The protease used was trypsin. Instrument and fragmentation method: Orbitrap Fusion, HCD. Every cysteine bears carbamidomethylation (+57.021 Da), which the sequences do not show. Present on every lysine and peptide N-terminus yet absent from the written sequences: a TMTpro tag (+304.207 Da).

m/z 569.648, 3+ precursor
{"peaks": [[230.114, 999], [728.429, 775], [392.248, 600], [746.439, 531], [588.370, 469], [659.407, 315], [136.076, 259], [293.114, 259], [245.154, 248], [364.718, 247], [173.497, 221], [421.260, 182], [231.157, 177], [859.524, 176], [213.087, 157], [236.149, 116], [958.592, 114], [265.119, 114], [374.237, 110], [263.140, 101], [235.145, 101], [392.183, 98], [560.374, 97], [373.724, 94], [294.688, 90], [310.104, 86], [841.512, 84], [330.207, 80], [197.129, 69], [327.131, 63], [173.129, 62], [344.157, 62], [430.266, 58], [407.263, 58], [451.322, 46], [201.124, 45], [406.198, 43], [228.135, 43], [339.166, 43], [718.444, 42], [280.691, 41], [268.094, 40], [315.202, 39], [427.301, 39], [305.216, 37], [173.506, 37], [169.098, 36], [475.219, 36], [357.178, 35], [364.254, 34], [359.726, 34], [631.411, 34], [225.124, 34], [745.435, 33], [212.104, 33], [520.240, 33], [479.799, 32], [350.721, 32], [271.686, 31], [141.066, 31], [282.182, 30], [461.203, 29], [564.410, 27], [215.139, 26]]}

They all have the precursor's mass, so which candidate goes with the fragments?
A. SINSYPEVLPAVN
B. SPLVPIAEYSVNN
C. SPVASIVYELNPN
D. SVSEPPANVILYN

C
How many b and y ions match? 1 for A, 1 for B, 8 for C and 1 for D.

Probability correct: 0.99
Peak assignments: 230.11: y2+; 728.43: b5-H2O+; 392.25: b1+; 746.44: b5+; 588.37: b3+; 659.41: b4+; 136.08: immonium Y; 293.11: int(YE); 859.52: b6+; 213.09: y2-NH3+; 958.59: b7+; 265.12: int(YE-CO); 263.14: int(VY); 235.15: int(VY-CO); 392.18: int(VYE); 560.37: a3+; 841.51: b6-H2O+; 197.13: int(PV); 327.13: y3-NH3+; 173.13: int(SI-CO); 344.16: y3+; 201.12: int(SI); 406.20: int(YEL); 228.14: int(LN); 339.17: int(ELN-H2O); 718.44: a5+; 305.22: tag ion; 357.18: int(ELN); 364.25: a1+; 631.41: a4+; 212.10: y2-H2O+; 520.24: int(YELN)